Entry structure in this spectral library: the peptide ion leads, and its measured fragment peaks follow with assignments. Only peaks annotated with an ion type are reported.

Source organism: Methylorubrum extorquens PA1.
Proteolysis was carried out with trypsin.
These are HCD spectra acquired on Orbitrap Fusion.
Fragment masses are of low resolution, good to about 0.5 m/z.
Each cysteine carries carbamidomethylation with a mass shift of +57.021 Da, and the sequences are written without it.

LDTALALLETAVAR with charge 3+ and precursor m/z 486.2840
157.0	11	y1-H2O
175.1	25	y1
201.1	20	a2
229.1	23	b2
246.1	23	y2
345.2	40	y3
383.2	16	b4-H2O
401.2	13	b4
416.2	50	y4
472.2	27	y9²⁺
514.4	10	b5
517.3	98	y5
518.2	14	y5 iso1
585.3	43	b6
586.4	10	b6 iso1
628.4	33	y6-H2O
646.4	100	y6
647.3	21	y6 iso1
698.5	16	b7
759.5	33	y7
760.5	11	y7 iso1
Reliability: 99%